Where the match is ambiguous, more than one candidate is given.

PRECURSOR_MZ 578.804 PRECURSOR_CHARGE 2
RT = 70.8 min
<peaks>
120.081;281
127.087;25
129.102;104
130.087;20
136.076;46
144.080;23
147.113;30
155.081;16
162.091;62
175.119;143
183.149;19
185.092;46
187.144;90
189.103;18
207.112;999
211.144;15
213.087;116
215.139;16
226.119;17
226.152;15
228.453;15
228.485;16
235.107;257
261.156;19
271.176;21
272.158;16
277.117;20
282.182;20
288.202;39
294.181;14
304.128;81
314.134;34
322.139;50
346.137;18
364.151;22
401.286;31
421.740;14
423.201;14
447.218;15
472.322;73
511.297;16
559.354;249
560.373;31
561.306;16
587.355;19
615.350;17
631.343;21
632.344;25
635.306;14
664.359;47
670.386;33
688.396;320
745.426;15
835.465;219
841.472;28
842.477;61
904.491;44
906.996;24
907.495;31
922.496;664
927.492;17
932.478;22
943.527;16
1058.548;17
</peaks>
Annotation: [(120.081, "imm(F)"), (175.119, "y1"), (207.112, "a2"), (235.107, "b2"), (271.176, "y2-NH3"), (272.158, "SAL internal"), (277.117, "FE internal"), (288.202, "y2"), (304.128, "b3-H2O"), (322.139, "b3"), (346.137, "SFE-H2O internal"), (364.151, "SFE internal"), (401.286, "y3"), (472.322, "y4"), (559.354, "y5"), (670.386, "y6-H2O"), (688.396, "y6"), (835.465, "y7"), (904.491, "y8-H2O"), (922.496, "y8")]
Interpretation: SFSFESALIR
Confidence: near certain, 99%
Mods: none
Backbone bonds with an ion: 8 of 9
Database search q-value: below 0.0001
From protein: Zinc finger protein 345 (ZNF345, Q14585)
Observed mass: 1155.593 Da
Stretches of unproven order: S1-F2

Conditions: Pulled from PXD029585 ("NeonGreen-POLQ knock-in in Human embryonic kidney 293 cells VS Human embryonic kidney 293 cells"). organism=Homo sapiens. Sample conditions: strain: HEK-293T; material: nuclear extract; extract: mNeonGreen-Trap immunoprecipitation. Peptides were generated by digestion with trypsin. Peptides were fragmented with HCD and the spectra were recorded on Orbitrap Exploris 480.